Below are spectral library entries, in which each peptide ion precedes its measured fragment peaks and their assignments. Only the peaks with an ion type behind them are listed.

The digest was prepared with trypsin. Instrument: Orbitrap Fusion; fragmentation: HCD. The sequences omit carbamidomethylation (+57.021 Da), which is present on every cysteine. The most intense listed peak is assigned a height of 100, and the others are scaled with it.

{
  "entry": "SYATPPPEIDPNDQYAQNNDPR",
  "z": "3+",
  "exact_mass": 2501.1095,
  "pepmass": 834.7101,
  "msms": {"136.08": [20, "immonium Y"], "175.12": [11, "y1"], "223.11": [26, "a2"], "251.10": [33, "b2"], "272.17": [100, "y2"], "322.14": [25, "b3"], "324.16": [5, "PPE internal"], "327.13": [6, "DPN internal"], "405.18": [9, "b4-H2O"], "421.21": [5, "PPPE internal"], "423.19": [17, "b4"], "534.29": [5, "PPPEI internal"], "552.27": [10, "PPEID internal"], "615.29": [9, "y5"], "649.32": [31, "PPPEID internal"], "716.31": [8, "y12 2+"], "743.34": [11, "y6"], "814.38": [28, "y7"], "977.44": [17, "y8"], "991.94": [9, "y17 2+"], "992.45": [13, "y17 2+ M+1"], "1040.47": [13, "y18 2+"], "1040.97": [21, "y18 2+ M+1"], "1105.50": [9, "y9"], "1431.63": [8, "y12"]}
}
Chance of being right: 0.99

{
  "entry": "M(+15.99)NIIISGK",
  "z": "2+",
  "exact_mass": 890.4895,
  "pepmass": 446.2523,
  "msms": {"129.10": [77, "y1-H2O"], "130.09": [26, "y1-NH3"], "147.11": [35, "y1"], "186.12": [10, "y2-H2O"], "187.11": [10, "y2-NH3"], "198.09": [12, "b2-CH4SO"], "204.13": [41, "y2"], "245.06": [9, "b2-NH3"], "262.09": [47, "b2"], "291.17": [100, "y3"], "311.17": [15, "b3-CH4SO"], "358.14": [9, "b3-NH3"], "375.17": [38, "b3"], "404.25": [72, "y4"], "414.25": [19, "prec-CH4SO 2+"], "437.74": [17, "prec-NH3 2+"], "488.25": [8, "b4"], "517.33": [69, "y5"], "630.42": [26, "y6"], "744.46": [9, "y7"]}
}
Chance of being right: 0.99

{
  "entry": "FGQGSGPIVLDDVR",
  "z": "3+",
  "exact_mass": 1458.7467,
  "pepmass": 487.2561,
  "msms": {"120.08": [24, "immonium F"], "175.12": [16, "y1"], "177.10": [5, "a2"], "183.15": [9, "PI-CO internal"], "185.16": [7, "IV-CO internal"], "186.09": [3, "GQ internal"], "201.12": [9, "LD-CO internal"], "205.10": [4, "b2"], "211.14": [4, "PI internal"], "213.16": [3, "IV internal"], "229.12": [5, "LD internal"], "257.16": [5, "y2-NH3"], "274.19": [100, "y2"], "309.17": [3, "y5 2+"], "333.15": [3, "b3"], "344.15": [4, "LDD internal"], "389.21": [20, "y3"], "460.18": [4, "b5-NH3"], "504.24": [44, "y4"], "516.22": [19, "b6-H2O"], "517.20": [8, "b6-NH3"], "534.23": [18, "b6"], "613.27": [8, "b7-H2O"], "617.32": [66, "y5"], "716.39": [42, "y6"], "726.36": [10, "b8-H2O"], "744.37": [9, "b8"], "825.42": [4, "b9-H2O"], "829.48": [8, "y7"], "843.43": [3, "b9"]}
}
Chance of being right: 0.99